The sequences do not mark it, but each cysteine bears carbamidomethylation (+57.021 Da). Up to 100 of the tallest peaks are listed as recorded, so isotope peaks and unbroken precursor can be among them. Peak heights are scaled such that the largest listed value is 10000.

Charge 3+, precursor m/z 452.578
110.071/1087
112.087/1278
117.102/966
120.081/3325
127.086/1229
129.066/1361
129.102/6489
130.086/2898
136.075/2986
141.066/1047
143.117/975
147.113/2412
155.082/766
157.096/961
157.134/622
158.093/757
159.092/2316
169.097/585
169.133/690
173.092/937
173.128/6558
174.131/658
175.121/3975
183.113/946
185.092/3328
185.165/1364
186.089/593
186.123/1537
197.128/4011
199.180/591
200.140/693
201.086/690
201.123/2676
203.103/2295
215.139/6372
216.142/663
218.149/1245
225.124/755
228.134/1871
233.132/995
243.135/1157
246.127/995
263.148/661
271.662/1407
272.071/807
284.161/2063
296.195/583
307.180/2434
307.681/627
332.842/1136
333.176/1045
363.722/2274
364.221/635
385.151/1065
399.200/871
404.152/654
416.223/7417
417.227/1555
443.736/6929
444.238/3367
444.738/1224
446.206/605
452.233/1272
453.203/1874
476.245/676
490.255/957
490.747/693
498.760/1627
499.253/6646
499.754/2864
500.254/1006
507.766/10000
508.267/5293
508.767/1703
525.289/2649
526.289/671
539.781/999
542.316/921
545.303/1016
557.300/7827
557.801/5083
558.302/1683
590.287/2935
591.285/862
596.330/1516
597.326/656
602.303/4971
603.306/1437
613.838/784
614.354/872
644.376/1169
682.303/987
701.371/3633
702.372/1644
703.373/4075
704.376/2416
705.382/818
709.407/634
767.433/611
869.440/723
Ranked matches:
  ELVQCLAPNRR, 99%
Backbone bonds with an ion: 8 of 10
Measured neutral mass: 1354.712 Da
Residues whose order the peaks leave open: P8-R10
What each peak is: 112.087 immonium R-NH3; 158.093 y(1)-NH3; 175.121 y(1); 215.139 a(2); 216.142 a(2) 13C; 225.124 b(2)-H2O; 243.135 b(2); 263.148 y(4)-NH3++; 271.662 y(4)++; 307.180 y(5)++; 307.681 y(5)++ 13C; 363.722 y(6)++; 364.221 y(6)++ 13C; 443.736 y(7)++; 444.238 y(7)++ 13C; 444.738 y(7)++ 13C2; 499.253 y(8)-NH3++; 499.754 y(8)-NH3++ 13C; 500.254 y(8)-NH3++ 13C2; 507.766 y(8)++; 508.267 y(8)++ 13C; 508.767 y(8)++ 13C2; 525.289 y(4)-NH3; 526.289 y(4)-NH3 13C; 542.316 y(4); 557.300 y(9)++; 557.801 y(9)++ 13C; 558.302 y(9)++ 13C2; 596.330 y(5)-NH3; 613.838 y(10)++; 709.407 y(6)-NH3; 869.440 y(7)-NH3

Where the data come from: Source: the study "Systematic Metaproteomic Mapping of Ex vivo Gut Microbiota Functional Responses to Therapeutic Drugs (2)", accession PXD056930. Experimental condition: organism: human gut metagenome; material: feces (ex vivo cultured gut microbiota). The proteins underwent trypsin digestion. Measured on Orbitrap Exploris 480 (HCD).